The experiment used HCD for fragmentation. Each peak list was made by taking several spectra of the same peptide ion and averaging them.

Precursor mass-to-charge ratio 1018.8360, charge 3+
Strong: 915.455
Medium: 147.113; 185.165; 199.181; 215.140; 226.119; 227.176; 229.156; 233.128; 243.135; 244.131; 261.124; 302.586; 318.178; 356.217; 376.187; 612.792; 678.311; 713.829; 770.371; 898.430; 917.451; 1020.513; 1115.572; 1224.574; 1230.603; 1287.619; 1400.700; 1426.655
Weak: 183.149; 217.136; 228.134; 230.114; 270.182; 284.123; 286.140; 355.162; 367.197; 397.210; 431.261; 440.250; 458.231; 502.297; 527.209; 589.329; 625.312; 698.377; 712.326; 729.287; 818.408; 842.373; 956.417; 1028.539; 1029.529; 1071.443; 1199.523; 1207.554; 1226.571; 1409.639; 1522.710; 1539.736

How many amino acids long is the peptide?
A total of 29 residues.

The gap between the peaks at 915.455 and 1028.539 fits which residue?
Taking the difference yields 113.084, in agreement with leucine or isoleucine (L/I), residue mass 113.084.

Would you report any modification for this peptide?
Yes; oxidation on M12.

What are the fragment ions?
147.113 → y1
199.181 → internal-II-CO
215.140 → a2
227.176 → internal-II
228.134 → internal-LN
243.135 → b2
270.182 → internal-VLG
286.140 → internal-LGD
318.178 → y3
356.217 → b3
431.261 → y4
458.231 → y9(2+)
502.297 → y5
527.209 → internal-PNDAE
589.329 → y6
698.377 → b6
818.408 → y8
898.430 → y9-NH3
915.455 → y9
1028.539 → y10
1029.529 → y10 isotope
1115.572 → y11
1207.554 → b11-NH3
1224.574 → b11
1230.603 → y12
1287.619 → y13
1400.700 → y14

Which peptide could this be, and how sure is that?
LEIIDNPNDAEM(+15.99)AIVLGDSIPNDSALNGK, very high

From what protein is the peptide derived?
PTS system fructose-specific EIIB'BC component (fruA, P20966), residues 32 to 60.

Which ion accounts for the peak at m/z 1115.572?
The signal at m/z 1115.572 is annotated y11: the last 11 residues (SIPNDSALNGK), charge 1+.

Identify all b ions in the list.
b2, b3, b6 and b11.

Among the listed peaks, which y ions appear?
y1, y3, y4, y5, y6, y8, y9, y10, y11, y12, y13 and y14.